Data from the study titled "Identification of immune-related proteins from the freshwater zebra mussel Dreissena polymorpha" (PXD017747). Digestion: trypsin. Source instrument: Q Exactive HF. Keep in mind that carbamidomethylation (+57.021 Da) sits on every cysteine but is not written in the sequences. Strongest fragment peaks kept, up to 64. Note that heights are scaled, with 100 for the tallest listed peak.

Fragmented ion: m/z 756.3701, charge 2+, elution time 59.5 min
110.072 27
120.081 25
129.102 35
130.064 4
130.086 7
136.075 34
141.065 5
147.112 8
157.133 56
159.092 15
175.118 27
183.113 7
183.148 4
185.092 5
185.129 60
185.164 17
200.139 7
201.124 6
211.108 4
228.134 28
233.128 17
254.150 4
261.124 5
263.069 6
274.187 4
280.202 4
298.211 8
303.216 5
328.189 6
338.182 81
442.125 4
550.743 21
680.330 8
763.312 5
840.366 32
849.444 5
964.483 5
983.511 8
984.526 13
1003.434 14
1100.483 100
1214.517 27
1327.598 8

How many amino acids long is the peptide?
12 residues.

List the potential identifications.
AILNPYCQVDYR
Match confidence: very high, 99%

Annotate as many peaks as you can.
mz,ion
175.12,y1+
338.18,y2+
680.33,y5+
840.37,y6+
1003.43,y7+
1100.48,y8+
550.74,y8++
1214.52,y9+
1327.60,y10+
185.13,b2+
298.21,b3+
280.20,b3-H2O+
157.13,a2+
200.14,internal LN-CO
228.13,internal LN
233.13,internal PY-CO
261.12,internal PY
136.08,Imm-Y

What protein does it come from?
Protein transport protein SEC23 (DPMN_096295, A0A9D4L8G5), residues 68 to 79.

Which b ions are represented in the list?
b2 and b3.

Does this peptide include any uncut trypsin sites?
It has none.